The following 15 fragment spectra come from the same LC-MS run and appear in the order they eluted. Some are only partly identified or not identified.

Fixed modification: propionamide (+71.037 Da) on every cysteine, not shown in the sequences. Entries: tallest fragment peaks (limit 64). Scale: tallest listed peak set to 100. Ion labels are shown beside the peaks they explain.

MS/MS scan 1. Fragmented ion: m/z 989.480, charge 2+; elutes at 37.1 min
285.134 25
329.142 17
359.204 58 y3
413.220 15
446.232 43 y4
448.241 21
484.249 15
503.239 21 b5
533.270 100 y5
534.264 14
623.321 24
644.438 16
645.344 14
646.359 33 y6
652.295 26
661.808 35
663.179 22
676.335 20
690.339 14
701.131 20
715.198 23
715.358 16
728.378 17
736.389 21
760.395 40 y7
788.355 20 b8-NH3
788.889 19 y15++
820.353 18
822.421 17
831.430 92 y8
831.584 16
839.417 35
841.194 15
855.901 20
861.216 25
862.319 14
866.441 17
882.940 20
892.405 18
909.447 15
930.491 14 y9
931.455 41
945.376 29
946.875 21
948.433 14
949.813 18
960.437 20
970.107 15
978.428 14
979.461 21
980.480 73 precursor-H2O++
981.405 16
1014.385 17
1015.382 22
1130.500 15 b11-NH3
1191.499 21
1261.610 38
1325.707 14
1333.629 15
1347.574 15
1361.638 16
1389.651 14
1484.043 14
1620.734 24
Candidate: QSSVTSQSQDVANLSSPSR (confidence 0.99)
Chemical formula: C78H132N26O34; Matched intensity: 34%; Measured neutral mass: 1976.945 Da; Order not shown by the fragments: Q1-V4, S6-D10, P17-R19

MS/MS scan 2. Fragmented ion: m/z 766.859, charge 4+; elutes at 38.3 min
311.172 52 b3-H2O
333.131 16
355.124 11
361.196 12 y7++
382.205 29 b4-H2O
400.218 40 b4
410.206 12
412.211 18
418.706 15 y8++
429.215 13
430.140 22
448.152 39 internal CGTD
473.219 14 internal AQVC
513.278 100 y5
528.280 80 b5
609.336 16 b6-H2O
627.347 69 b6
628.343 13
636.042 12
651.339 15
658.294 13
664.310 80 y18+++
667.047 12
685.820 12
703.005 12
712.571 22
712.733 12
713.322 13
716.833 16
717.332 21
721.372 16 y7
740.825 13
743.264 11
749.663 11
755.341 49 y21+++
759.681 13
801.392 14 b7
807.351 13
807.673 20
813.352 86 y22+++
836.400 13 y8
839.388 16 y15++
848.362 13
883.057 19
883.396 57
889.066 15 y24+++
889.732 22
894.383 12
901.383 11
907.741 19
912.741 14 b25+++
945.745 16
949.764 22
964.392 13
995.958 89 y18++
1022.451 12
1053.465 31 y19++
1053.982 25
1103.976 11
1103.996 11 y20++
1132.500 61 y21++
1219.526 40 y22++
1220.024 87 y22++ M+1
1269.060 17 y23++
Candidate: VTQAQVCGTDPESGDRCPELDAHPSGPR (confidence 0.90)
Chemical formula: C124H198N40O47S2; Matched intensity: 65%; Measured neutral mass: 3063.407 Da; Order not shown by the fragments: V1-A4, P11-S13, G14-L20, A22-H23, P24-S25, G26-R28

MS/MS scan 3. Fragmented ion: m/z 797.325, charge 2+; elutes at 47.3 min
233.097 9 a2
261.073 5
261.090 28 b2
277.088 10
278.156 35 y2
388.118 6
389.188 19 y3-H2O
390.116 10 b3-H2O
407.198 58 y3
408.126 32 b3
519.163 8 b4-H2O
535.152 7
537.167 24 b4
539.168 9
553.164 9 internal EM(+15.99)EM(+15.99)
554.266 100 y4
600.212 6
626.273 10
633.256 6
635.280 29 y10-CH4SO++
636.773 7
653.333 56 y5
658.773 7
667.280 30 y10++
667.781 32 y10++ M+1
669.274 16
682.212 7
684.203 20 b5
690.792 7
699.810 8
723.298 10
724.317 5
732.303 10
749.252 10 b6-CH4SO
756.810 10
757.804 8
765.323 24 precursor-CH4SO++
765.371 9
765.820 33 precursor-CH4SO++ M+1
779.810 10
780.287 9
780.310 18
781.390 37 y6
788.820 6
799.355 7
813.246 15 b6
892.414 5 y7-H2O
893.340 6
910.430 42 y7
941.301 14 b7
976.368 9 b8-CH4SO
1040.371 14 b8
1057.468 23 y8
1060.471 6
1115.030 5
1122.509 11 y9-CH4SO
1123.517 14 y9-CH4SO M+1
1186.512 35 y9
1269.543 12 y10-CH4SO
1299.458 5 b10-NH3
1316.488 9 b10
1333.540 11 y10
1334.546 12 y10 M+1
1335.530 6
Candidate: MEM(+15.99)EM(+15.99)EQVFEMK (confidence 0.98)
Chemical formula: C65H104N14O24S4; Matched intensity: 78%; Measured neutral mass: 1592.635 Da; Order not shown by the fragments: M1-E2, M11-K12

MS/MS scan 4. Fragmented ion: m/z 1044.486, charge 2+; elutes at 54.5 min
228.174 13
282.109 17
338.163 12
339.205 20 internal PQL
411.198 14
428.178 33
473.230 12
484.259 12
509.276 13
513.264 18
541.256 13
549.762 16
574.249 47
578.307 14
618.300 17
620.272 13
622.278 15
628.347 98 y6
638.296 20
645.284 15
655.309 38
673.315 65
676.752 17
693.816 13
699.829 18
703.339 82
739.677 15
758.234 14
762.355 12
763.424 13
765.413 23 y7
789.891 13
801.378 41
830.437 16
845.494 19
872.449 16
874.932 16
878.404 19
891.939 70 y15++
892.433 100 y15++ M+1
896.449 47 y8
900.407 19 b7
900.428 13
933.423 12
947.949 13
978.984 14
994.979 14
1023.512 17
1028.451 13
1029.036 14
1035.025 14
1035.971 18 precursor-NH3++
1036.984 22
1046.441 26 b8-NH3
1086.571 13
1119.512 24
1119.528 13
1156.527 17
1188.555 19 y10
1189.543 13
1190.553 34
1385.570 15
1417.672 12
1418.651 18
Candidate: MCPQLQQYEMHGPEGLR (confidence 0.90)
Chemical formula: C88H138N26O27S3; Matched intensity: 30%; Measured neutral mass: 2086.957 Da; Order not shown by the fragments: M1-C2, P3-Q7, Y8-E9, G12-R17

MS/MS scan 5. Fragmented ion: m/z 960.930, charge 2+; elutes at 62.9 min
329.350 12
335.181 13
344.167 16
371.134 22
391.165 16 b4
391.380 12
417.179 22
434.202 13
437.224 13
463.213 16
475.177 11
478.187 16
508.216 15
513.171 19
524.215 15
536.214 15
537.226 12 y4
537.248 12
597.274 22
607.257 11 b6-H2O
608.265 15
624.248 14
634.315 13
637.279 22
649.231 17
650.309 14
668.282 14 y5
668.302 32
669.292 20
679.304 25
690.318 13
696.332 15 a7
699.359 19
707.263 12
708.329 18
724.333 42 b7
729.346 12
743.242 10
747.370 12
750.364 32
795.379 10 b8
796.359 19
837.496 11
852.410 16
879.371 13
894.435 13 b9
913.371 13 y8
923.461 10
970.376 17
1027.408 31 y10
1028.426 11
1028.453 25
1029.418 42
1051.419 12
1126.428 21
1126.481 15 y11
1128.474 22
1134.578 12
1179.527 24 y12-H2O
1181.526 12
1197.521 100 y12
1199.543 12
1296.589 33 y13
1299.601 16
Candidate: GAFDAYVAVGGGSTMDTCK (confidence 0.90)
Chemical formula: C81H125N21O29S2; Matched intensity: 30%; Measured neutral mass: 1919.845 Da; Order not shown by the fragments: G1-D4, A5-Y6, G12-T14, D16-K19

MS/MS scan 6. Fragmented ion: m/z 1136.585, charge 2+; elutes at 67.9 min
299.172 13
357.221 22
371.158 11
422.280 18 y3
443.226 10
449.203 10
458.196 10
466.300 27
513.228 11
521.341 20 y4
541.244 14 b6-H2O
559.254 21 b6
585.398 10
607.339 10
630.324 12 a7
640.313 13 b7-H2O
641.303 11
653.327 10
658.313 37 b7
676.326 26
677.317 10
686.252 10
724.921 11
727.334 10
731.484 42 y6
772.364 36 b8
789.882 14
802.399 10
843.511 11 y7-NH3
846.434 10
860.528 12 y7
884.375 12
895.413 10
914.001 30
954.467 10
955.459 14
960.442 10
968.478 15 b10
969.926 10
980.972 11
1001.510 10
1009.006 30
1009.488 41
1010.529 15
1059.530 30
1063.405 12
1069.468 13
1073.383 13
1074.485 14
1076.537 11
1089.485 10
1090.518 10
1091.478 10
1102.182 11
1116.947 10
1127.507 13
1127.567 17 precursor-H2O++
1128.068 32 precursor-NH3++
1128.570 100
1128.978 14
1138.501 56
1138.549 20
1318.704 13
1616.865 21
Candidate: TSQGNAVNPVWEEEPIVFKK (confidence 0.90)
Chemical formula: C103H158N26O32; Matched intensity: 26%; Measured neutral mass: 2271.155 Da; Order not shown by the fragments: T1-A6, P9-V10, W11-E13, P15-I16, F18-K20

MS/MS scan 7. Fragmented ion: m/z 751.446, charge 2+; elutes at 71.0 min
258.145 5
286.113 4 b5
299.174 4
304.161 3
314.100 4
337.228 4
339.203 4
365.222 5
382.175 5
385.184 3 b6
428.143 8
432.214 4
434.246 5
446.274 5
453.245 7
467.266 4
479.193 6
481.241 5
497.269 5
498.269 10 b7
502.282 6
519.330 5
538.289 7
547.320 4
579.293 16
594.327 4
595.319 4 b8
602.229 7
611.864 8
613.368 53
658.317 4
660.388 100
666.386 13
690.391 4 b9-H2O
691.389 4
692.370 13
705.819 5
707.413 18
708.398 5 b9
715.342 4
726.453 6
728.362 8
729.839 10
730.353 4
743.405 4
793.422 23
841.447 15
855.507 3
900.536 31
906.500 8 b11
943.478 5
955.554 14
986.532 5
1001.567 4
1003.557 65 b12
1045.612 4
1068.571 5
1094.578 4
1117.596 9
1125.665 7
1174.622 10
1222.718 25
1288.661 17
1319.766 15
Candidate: GGGGGVLPLTPPPQVR (confidence 0.90)
Chemical formula: C67H112N20O19; Matched intensity: 15%; Measured neutral mass: 1500.877 Da; Order not shown by the fragments: T10-P11, P13-R16

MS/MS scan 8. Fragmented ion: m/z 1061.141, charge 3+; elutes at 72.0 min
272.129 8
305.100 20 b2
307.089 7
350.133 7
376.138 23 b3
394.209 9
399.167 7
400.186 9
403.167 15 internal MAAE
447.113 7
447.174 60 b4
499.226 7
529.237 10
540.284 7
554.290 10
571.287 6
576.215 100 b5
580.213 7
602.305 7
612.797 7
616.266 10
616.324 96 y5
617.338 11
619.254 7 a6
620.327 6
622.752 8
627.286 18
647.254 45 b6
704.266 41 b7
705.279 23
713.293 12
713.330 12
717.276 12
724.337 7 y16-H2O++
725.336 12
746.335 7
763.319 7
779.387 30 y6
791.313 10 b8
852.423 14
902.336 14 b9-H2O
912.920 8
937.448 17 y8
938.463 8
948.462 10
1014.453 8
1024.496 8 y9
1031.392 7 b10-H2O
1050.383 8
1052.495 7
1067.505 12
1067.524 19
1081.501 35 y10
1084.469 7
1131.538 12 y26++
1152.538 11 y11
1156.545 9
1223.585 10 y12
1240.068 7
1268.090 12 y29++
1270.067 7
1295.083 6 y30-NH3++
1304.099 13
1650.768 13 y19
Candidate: (+42.01)-MMAAEAGSEEGGPVTAGAGGGGAAAGSSAYPAVCR (confidence 0.90)
Chemical formula: C129H205N39O49S3; Matched intensity: 61%; Measured neutral mass: 3180.401 Da; Order not shown by the fragments: M1-M2, E10-A16, G17-A23, S28-A29, P31-R35

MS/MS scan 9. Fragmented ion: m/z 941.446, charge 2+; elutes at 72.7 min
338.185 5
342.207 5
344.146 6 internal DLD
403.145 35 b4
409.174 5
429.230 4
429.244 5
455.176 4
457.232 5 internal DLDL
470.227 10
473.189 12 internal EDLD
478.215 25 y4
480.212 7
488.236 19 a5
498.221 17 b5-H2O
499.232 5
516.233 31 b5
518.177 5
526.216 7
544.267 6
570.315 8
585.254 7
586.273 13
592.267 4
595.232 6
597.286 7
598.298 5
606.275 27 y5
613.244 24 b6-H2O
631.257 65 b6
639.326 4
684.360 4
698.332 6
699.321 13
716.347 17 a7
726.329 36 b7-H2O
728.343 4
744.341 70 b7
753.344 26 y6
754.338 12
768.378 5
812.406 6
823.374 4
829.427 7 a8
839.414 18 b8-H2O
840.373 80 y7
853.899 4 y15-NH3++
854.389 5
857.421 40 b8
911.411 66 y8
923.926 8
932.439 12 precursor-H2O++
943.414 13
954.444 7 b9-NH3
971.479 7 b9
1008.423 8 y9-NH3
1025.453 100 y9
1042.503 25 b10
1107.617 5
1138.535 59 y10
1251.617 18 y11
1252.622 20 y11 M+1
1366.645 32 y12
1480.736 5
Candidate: SAEDLDLLNASFQDESK (confidence 0.99)
Chemical formula: C79H124N20O33; Matched intensity: 81%; Measured neutral mass: 1880.877 Da; Order not shown by the fragments: S1-D4, D14-K17

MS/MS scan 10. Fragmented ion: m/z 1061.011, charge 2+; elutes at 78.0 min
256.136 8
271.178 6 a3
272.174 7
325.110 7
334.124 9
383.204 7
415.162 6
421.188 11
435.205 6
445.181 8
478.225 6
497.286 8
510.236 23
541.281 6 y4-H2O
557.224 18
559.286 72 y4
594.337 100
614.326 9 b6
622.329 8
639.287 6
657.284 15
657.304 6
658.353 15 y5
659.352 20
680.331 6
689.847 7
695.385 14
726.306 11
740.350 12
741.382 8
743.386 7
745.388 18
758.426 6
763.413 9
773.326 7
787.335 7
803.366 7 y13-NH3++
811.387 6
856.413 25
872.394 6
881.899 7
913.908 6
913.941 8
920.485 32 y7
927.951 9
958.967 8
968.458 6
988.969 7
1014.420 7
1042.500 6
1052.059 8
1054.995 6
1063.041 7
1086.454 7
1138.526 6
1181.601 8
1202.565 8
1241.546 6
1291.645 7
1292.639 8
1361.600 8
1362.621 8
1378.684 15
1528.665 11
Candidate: LGQSLDCNAEVYVVPWEK (confidence 0.60); or another sequence or form (confidence 0.40)
Measured neutral mass: 2120.007 Da

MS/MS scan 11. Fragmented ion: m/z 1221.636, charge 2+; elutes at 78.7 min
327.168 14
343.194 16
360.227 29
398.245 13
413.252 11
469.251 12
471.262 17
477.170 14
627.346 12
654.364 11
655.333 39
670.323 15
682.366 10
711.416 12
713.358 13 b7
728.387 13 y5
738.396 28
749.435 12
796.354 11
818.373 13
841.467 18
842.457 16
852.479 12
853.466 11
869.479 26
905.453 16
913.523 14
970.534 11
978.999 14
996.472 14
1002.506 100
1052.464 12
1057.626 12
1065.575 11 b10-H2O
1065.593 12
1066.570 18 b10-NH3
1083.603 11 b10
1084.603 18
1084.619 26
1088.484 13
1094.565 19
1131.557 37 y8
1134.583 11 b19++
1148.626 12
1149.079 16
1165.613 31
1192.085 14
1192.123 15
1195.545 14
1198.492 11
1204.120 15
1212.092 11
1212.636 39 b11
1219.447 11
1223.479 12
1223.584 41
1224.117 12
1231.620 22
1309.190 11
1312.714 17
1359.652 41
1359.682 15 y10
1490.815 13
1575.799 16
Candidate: IDAVNAETIREVCTKYIYNR (confidence 0.90)
Chemical formula: C106H172N30O34S; Matched intensity: 15%; Measured neutral mass: 2441.257 Da; Order not shown by the fragments: I1-E7, T8-R10, C13-K15, Y16-N19

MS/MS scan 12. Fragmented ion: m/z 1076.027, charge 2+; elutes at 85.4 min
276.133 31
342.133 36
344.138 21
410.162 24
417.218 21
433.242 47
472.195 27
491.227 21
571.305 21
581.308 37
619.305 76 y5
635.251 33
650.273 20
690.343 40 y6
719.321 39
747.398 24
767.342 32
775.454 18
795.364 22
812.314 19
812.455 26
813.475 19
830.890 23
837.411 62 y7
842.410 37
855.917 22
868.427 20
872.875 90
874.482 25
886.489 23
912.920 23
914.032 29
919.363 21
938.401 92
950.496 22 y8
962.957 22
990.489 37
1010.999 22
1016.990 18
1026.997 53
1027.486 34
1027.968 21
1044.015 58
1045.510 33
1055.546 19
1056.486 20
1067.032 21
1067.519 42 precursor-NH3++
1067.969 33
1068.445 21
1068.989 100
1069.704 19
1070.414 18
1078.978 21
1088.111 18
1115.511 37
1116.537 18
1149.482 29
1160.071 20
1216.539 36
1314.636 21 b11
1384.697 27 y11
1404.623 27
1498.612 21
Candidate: VPEDPTQCFLLFANQTEK (confidence 0.90)
Chemical formula: C96H147N23O31S; Matched intensity: 14%; Measured neutral mass: 2150.039 Da; Order not shown by the fragments: V1-Q7, C8-L10, N14-K18

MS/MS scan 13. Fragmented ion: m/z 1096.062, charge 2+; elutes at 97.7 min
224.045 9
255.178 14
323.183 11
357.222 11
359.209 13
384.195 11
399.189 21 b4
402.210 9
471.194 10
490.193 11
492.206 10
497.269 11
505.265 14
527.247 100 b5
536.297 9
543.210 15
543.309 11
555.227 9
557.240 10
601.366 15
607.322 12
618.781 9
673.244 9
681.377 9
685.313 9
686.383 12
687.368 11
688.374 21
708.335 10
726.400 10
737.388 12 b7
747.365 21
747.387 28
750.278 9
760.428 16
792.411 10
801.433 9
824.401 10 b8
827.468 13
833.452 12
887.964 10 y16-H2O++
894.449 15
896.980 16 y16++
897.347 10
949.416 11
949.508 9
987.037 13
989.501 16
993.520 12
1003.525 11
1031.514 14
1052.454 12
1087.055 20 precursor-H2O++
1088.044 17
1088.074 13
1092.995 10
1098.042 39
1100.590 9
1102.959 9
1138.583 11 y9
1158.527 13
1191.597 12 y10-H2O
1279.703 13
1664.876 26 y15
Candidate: SPDVQPISASAAYILSEICR (confidence 0.90)
Chemical formula: C95H155N25O32S; Matched intensity: 26%; Measured neutral mass: 2190.109 Da; Order not shown by the fragments: S1-V4, P6-I7, A9-A11, A12-R20

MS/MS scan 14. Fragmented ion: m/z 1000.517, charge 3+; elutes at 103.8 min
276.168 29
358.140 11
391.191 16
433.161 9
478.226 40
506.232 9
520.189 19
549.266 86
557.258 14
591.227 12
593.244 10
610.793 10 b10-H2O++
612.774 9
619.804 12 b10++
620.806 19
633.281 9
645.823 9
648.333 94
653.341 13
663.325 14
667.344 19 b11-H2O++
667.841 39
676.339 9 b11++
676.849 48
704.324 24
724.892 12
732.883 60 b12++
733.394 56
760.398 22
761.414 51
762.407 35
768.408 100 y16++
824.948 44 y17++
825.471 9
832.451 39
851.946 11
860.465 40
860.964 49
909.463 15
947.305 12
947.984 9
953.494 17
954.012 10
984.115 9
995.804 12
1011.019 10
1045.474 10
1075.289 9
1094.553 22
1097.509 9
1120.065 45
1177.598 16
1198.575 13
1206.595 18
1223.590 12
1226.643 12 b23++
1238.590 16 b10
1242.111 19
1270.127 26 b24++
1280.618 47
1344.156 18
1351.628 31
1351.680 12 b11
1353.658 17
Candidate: MMWPMHTPLLLLTALM(+15.99)VAVAGSASAQSR (confidence 0.60); or another sequence or form (confidence 0.40)
Measured neutral mass: 2998.529 Da

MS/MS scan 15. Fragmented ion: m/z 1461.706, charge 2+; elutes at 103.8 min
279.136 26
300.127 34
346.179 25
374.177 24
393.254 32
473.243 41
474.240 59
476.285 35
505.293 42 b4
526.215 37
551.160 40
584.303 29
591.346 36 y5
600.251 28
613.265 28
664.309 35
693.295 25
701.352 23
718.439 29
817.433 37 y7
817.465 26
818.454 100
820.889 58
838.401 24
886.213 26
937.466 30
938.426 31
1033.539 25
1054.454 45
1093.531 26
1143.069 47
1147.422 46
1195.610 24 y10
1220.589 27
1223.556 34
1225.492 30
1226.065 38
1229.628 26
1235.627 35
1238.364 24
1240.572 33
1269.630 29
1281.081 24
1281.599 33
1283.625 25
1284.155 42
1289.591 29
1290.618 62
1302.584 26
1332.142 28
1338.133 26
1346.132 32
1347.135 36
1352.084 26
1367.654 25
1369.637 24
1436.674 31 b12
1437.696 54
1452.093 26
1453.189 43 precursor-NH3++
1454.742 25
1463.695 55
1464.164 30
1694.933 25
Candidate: LFIMNLDQNEFAGFSYTNPEFVINV (confidence 0.60); or another sequence or form (confidence 0.40)
Measured neutral mass: 2921.397 Da

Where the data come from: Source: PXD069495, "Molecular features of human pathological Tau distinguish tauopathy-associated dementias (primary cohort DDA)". Sample species: Homo sapiens. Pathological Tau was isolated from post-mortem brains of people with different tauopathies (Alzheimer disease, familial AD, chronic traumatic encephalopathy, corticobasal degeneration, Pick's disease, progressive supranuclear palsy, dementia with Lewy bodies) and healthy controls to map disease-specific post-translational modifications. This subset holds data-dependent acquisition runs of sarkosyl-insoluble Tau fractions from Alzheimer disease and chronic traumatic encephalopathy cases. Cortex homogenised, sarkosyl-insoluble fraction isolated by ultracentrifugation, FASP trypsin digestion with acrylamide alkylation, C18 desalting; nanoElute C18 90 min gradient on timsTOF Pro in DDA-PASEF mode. Sample conditions: material: cerebral cortex; clinical group: Alzheimer disease; extract: sarkosyl-insoluble fraction. For digestion, trypsin was used. MS used: timsTOF Pro.